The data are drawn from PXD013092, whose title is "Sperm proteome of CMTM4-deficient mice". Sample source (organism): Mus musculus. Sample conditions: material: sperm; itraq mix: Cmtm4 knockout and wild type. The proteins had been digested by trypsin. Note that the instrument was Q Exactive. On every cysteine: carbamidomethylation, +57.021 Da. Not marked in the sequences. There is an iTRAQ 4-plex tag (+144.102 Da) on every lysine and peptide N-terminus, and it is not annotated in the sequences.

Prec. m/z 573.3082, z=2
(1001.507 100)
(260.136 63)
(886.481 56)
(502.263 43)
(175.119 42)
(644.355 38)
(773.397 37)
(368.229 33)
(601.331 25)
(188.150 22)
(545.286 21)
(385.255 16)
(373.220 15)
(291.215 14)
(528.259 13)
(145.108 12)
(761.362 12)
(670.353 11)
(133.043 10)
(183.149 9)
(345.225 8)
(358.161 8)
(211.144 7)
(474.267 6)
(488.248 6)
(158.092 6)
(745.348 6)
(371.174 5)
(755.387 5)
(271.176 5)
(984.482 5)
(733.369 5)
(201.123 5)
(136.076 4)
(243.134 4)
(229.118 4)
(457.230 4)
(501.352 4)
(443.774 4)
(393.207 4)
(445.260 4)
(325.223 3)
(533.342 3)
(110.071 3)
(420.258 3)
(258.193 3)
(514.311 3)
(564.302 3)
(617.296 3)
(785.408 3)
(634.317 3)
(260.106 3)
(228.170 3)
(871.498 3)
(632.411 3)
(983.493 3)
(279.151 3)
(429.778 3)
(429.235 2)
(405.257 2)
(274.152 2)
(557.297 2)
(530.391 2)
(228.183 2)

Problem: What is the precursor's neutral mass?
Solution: 1144.602 Da, where the mass equals 2 times (m/z − 1.00728).

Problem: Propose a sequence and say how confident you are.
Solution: DIEVCPLR (0.99)

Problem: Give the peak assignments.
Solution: {"133.043": "C(cam) immonium", "145.108": "cleaved tag", "158.092": "y1-NH3", "175.119": "y1", "183.149": "internal PL-CO", "201.123": "internal EV-CO", "211.144": "internal PL", "229.118": "internal EV", "243.134": "internal IE", "260.106": "internal VC", "260.136": "b1", "271.176": "y2-NH3", "345.225": "a2", "368.229": "y3-NH3", "371.174": "internal CPL", "373.220": "b2", "385.255": "y3", "474.267": "a3", "502.263": "b3", "528.259": "y4-NH3", "545.286": "y4", "564.302": "precursor-H2O^2", "601.331": "b4", "644.355": "y5", "733.369": "a5", "755.387": "y6-H2O", "761.362": "b5", "773.397": "y6", "886.481": "y7"}

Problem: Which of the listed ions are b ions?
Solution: b1, b2, b3, b4 and b5.